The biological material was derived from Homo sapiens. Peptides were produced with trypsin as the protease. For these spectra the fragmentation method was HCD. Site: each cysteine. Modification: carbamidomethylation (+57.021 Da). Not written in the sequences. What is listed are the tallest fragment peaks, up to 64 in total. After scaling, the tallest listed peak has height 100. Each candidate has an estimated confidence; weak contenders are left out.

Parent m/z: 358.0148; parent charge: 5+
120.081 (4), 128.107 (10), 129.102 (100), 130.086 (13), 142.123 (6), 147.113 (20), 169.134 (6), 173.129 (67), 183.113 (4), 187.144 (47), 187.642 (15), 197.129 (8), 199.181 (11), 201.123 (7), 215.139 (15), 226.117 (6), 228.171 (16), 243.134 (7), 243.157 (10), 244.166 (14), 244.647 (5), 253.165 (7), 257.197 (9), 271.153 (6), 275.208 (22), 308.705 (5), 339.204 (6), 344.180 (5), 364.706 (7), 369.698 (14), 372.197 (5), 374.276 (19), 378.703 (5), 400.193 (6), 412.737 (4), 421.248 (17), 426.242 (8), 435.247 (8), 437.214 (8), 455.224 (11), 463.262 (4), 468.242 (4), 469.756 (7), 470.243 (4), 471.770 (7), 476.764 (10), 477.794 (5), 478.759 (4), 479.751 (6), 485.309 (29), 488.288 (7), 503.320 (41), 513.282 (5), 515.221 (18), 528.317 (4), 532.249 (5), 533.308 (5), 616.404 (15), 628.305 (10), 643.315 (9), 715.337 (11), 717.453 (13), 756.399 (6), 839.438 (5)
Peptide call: SIRNEDKILTIEVKK (prob. 99%)
PTMs: none
Chemical formula: C78H140N22O25
Monoisotopic mass: 1785.0360 Da
Precursor error: +0.9 ppm
Bonds covered: 9 of 14
Protein match: DnaJ homolog subfamily B member 1 (DNAJB1, P25685)
Residues: 196-210
Protein's organism: Homo sapiens
Precursor neutral mass: 1785.038 Da
Interpreted peaks: y1-H2O = 129.102; a2 = 173.129; y4 = 503.320; y4-H2O = 485.309; y2 = 275.208; y1 = 147.113; y3 = 374.276; int RNED = 515.221; y5 = 616.404; y3++ = 187.642; y1-NH3 = 130.086; y6 = 717.453; b6 = 715.337; y4-H2O++ = 243.157; y2-H2O = 257.197; b2 = 201.123; b8-H2O++ = 469.756; int RNE = 400.193; int IRNE = 513.282; y5++ = 308.705; int TIE = 344.180; b8++ = 478.759; b8-NH3++ = 470.243; b2-H2O = 183.113